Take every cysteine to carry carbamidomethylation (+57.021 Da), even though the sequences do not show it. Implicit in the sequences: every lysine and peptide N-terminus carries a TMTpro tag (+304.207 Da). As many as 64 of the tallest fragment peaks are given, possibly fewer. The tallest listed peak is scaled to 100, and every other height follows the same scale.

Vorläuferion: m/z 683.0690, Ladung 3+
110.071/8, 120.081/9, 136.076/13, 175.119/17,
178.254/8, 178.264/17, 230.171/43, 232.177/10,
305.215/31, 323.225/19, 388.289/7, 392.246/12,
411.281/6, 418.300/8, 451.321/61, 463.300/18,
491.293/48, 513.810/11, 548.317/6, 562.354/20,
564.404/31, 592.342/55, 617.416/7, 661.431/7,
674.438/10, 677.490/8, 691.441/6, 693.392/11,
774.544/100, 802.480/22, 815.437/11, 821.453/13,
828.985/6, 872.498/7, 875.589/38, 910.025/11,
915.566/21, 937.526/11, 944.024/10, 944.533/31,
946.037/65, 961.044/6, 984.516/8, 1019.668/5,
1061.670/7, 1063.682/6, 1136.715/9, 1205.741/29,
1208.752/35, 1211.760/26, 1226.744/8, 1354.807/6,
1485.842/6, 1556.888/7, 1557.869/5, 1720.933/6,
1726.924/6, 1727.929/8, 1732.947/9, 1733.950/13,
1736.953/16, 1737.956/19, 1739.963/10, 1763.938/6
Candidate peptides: {"SVAMQYLELTKR": "secure, 99%"}
Modified residues: only the fixed ones; Theoretical neutral mass: 2046.1793 Da; Bond coverage: 8 of 11; Protein match: von Willebrand factor A domain-containing protein 8 (Vwa8, Q8CC88); Neutral mass: 2046.185 Da; Order taken from the database: L7-E8, L9-K11
Marked peaks: {"immonium Y": 136.076, "y1": 175.119, "whole tag": 305.215, "b1": 392.246, "y4++": 411.281, "b3": 562.354, "y3-NH3": 691.441, "b4": 693.392, "b5": 821.453, "b6": 984.516, "y6": 1063.682, "y7": 1226.744, "y8": 1354.807, "y9": 1485.842, "y10": 1556.888}

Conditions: The material is from Mus musculus. The study asks how mutant CHCHD10 drives metabolic rewiring and the mitochondrial integrated stress response in the heart before bioenergetic failure. Heart tissue from CHCHD10 knock-in mutant mice and wild-type controls was profiled by proteomics. Sample conditions: material: heart. Digestion was done with trypsin. Acquisition: HCD on Orbitrap Fusion Lumos.